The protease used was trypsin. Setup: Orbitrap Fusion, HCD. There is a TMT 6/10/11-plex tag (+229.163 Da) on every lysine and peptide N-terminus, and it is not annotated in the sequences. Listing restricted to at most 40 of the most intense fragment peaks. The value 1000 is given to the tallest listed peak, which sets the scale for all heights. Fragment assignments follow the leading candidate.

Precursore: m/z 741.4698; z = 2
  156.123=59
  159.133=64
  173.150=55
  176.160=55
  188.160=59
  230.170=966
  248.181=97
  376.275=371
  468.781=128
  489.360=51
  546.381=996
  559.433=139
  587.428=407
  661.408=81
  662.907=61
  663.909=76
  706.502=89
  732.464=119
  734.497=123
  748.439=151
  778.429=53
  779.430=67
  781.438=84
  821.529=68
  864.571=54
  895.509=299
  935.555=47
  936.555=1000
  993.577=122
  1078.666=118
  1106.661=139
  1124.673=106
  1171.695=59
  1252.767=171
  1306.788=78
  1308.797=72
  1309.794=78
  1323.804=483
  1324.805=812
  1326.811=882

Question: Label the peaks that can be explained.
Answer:
- 936.555: b4
- 546.381: y3
- 230.170: intact tag
- 587.428: b1
- 376.275: y1
- 895.509: y6
- 748.439: y5
- 559.433: a1
- 1106.661: b6
- 468.781: b4^2
- 734.497: b2
- 993.577: b5
- 732.464: precursor-H2O^2
- 1078.666: a6
- 706.502: a2
- 661.408: y4
- 821.529: b3
- 489.360: y2

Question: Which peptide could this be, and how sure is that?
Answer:
1. KFSDGLK (0.99)